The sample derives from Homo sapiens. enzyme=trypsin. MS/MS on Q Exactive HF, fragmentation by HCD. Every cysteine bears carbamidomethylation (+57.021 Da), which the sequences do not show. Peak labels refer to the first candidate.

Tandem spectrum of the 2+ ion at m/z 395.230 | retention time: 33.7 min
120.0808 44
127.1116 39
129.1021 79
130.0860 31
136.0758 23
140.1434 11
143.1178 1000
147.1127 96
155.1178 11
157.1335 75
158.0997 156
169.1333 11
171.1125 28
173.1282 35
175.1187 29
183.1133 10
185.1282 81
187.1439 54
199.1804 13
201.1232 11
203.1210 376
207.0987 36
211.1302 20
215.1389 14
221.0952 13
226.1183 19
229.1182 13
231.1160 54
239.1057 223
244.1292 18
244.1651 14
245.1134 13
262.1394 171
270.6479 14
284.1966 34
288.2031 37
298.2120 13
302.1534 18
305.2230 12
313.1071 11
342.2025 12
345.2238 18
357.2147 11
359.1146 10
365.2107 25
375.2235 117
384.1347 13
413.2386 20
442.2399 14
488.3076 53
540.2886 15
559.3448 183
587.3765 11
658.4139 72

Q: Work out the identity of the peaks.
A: 147.11 (y1 +K), 262.14 (y2 +D), 375.22 (y3 +L), 488.31 (y4 +L), 559.34 (y5 +A), 658.41 (y6 +V), 231.12 (b2 +MV), 302.15 (b3 +A), 129.10 (y1-18), 130.09 (y1-17), 244.13 (y2-18), 245.11 (y2-17), 357.21 (y3-18), 203.12 (a2), 284.20 (internal VAL), 298.21 (internal ALL), 342.20 (internal LLD), 413.24 (internal ALLD)

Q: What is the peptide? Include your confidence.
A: MVALLDK
Assignment confidence: very high, 99%

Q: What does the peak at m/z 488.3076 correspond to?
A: m/z 488.3076 is assigned as y4, that is, the last 4 residues (LLDK), charge 1+.

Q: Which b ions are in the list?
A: b2 and b3.